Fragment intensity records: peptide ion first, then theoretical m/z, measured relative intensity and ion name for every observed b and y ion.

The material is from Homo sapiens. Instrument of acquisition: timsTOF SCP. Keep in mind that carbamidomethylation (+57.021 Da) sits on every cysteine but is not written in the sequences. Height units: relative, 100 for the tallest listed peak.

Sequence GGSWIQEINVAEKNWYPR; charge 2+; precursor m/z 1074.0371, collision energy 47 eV
(272.1717 45%) <y2+>
(435.2350 58%) <y3+>
(501.2456 69%) <b5+>
(629.3042 100%) <b6+>
(758.3468 21%) <b7+>
(871.4308 34%) <b8+>
(992.4948 10%) <y7+>
(1063.5320 22%) <y8+>
(1162.6003 41%) <y9+>

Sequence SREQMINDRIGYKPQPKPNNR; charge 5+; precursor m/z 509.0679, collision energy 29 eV
(289.1619 55%) <y2+>
(373.1867 88%) <b6++>
(403.2048 93%) <y3+>
(500.2576 100%) <y4+>
(501.2416 61%) <b4+>
(539.8094 53%) <y9++>
(621.3411 25%) <y10++>
(628.3525 36%) <y5+>
(632.2820 43%) <b5+>
(725.4053 72%) <y6+>
(796.4041 53%) <b13++>
(853.4639 65%) <y7+>

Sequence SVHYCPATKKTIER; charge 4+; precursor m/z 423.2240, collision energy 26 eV
(304.1616 48%) <y2+>
(324.1339 34%) <b5++>
(324.1666 100%) <b3+>
(387.7452 42%) <y6++>
(417.2456 27%) <y3+>
(438.2691 56%) <y7++>
(473.7876 40%) <y8++>
(487.2299 37%) <b4+>
(518.2933 60%) <y4+>
(522.3140 25%) <y9++>
(602.3293 24%) <y10++>
(646.3882 74%) <y5+>
(647.2606 51%) <b5+>
(774.4832 26%) <y6+>
(875.5309 5%) <y7+>
(946.5680 5%) <y8+>

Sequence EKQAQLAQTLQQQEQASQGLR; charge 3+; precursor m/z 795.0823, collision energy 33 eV
(288.2030 24%) <y2+>
(345.2245 100%) <y3+>
(380.2090 49%) <y7++>
(386.2034 18%) <b3+>
(444.7303 33%) <y8++>
(449.2431 42%) <b8++>
(457.2405 10%) <b4+>
(473.2831 26%) <y4+>
(499.7669 22%) <b9++>
(508.7596 28%) <y9++>
(556.3090 31%) <b10++>
(560.3151 59%) <y5+>
(572.7889 40%) <y10++>
(585.2991 34%) <b5+>
(620.3383 43%) <b11++>
(631.3522 50%) <y6+>
(636.8182 29%) <y11++>
(684.3675 30%) <b12++>
(693.3602 39%) <y12++>
(698.3832 56%) <b6+>
(743.8840 35%) <y13++>
(748.3968 44%) <b13++>
(759.4108 66%) <y7+>
(769.4203 33%) <b7+>
(807.9133 23%) <y14++>
(812.9181 38%) <b14++>
(843.4319 21%) <y15++>
(876.9474 28%) <b15++>
(888.4534 38%) <y8+>
(897.4789 23%) <b8+>
(912.4659 27%) <b16++>
(998.5266 23%) <b9+>
(999.5218 34%) <y18++>
(1016.5120 20%) <y9+>
(1111.6106 23%) <b10+>
(1144.5706 21%) <y10+>
(1272.6292 6%) <y11+>